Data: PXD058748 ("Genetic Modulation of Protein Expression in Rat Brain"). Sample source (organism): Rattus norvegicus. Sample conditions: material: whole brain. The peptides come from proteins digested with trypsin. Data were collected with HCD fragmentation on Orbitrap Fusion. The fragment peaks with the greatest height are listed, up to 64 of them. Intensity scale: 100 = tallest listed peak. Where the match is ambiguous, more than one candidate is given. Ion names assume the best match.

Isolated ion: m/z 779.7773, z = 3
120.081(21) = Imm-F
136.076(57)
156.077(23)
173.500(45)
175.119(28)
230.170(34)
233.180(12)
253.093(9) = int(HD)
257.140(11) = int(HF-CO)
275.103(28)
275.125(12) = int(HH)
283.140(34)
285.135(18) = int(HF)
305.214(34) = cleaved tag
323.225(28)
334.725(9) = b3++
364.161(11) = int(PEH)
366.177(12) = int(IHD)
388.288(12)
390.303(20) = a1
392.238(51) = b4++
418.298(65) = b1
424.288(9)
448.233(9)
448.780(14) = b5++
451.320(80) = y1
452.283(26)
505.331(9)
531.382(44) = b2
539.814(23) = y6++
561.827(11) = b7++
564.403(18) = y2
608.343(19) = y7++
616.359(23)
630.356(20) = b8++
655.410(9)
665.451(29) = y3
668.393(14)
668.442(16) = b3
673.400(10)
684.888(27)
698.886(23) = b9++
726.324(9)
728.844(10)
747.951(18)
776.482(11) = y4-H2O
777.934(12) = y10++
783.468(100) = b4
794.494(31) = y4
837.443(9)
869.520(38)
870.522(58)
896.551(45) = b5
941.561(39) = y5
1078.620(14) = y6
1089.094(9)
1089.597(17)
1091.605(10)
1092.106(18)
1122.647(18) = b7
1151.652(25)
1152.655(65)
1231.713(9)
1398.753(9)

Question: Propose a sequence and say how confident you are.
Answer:
- (tmtpro)-LIHDLPEHHFETLK(tmtpro) (99%)

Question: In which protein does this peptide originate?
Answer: Rho GTPase-activating protein 21 (Arhgap21, A0A8I6GDA1), residues 1294 to 1307; it is shared, with other genes numbering 1.